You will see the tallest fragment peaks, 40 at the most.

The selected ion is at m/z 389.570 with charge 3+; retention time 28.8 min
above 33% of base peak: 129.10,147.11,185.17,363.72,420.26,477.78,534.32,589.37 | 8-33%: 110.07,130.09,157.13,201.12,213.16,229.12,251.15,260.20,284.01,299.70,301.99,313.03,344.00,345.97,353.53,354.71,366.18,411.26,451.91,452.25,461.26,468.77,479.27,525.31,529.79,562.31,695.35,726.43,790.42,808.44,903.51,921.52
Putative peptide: VLDLHSNKIK
Estimated confidence: firm, 99%
Other contenders: n/a
Mods: none | Elemental formula: C52H91N15O15 | Theoretical neutral mass: 1165.6819 Da | Intensity explained: 73% | Backbone bonds with an ion: 7 of 9 | Order taken from the database: S6-K8
Explained peaks:
110.07: immonium H
129.10: y1-H2O
130.09: y1-NH3
147.11: y1
185.17: a2
201.12: int(LD-CO)
213.16: b2
229.12: int(LD)
251.15: int(LH)
260.20: y2
354.71: y6-H2O^2+
363.72: y6^2+
366.18: int(DLH)
411.26: y7-H2O^2+
420.26: y7^2+
468.77: y8-H2O^2+
477.78: y8^2+
479.27: int(LDLH)
525.31: y9-H2O^2+
534.32: y9^2+
589.37: y5
726.43: y6

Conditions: The biological source of the sample is Homo sapiens. The proteins had been digested by trypsin. Fragmented by HCD.